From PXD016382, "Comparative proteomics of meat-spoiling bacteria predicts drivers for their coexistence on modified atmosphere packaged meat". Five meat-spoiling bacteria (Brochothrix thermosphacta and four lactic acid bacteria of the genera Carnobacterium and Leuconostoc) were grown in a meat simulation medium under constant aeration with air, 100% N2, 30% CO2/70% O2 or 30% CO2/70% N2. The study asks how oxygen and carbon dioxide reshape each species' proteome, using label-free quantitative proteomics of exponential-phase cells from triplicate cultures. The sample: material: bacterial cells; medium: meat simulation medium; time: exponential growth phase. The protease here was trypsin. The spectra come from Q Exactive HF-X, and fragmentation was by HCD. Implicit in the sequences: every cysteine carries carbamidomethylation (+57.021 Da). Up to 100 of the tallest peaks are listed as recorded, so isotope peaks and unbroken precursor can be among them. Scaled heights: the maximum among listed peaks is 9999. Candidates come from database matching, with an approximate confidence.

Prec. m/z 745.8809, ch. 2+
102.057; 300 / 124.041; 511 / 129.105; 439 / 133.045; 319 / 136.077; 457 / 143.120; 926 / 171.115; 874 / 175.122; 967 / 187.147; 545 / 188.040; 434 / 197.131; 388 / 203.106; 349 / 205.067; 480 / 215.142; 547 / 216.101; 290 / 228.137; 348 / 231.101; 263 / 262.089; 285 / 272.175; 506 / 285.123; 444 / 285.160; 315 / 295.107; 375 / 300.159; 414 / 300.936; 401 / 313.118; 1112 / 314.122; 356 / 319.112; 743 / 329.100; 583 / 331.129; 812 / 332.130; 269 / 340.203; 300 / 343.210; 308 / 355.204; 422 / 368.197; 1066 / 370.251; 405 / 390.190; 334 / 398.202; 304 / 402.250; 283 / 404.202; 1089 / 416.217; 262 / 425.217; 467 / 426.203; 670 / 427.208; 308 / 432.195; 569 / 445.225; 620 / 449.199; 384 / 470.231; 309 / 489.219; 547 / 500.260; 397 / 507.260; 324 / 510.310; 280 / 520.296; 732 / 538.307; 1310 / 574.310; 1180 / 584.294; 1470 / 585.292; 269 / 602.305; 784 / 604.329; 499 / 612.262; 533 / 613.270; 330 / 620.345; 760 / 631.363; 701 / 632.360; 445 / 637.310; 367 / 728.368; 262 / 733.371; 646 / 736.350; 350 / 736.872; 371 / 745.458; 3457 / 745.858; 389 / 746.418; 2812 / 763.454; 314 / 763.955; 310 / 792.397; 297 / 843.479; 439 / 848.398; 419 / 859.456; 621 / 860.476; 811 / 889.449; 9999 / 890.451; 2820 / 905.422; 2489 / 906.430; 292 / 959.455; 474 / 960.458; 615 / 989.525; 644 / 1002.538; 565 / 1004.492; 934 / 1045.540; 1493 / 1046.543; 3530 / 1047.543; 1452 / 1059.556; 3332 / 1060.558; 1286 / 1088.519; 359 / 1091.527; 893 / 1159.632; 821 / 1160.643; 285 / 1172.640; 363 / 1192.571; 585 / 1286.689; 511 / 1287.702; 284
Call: GM[+15.9949]GGIGLPGDLSSASR
Chance of being right: 0.99
Mods: oxidation on M2
Elemental formula: C60H103N19O23S
Mass error: +18.6 ppm
Intensity explained: 42%
Bonds covered: 10 of 15
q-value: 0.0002
Protein: choloylglycine hydrolase (bsh, A0AAW9JR58)
Species: Carnobacterium maltaromaticum
Neutral mass: 1489.747 Da
Stretches of unproven order: G1-M2, G9-D10, S12-S15
Fragment assignments:
- y1, 175.122
- b2, 205.067
- int(GGI), 228.137
- b3, 262.089
- int(GGIG), 285.160
- b4, 319.112
- b5-CH4SO, 368.197
- a5, 404.202
- b6-CH4SO, 425.217
- b5, 432.195
- y9^2, 445.225
- int(PGDLS), 470.231
- b6, 489.219
- y5, 507.260
- b7-CH4SO, 538.307
- a7, 574.310
- b7-H2O, 584.294
- b7-H2O isotope, 585.292
- b7, 602.305
- y6, 620.345
- p-H2O^2, 736.872
- y8, 792.397
- y9, 889.449
- y9 isotope, 890.451
- y10, 1002.538
- y11, 1059.556
- y11 isotope, 1060.558
- y12, 1172.640
- y14, 1286.689
- y14 isotope, 1287.702
Likely co-fragmented peptide: GLETSVGDEGGFAPR [z=2] - b2 171.115, y2 272.175, b3 300.159, y6 604.329, y7 733.371, y8 848.398, y9 905.422, y10 1004.492, y11 1091.527, y12 1192.571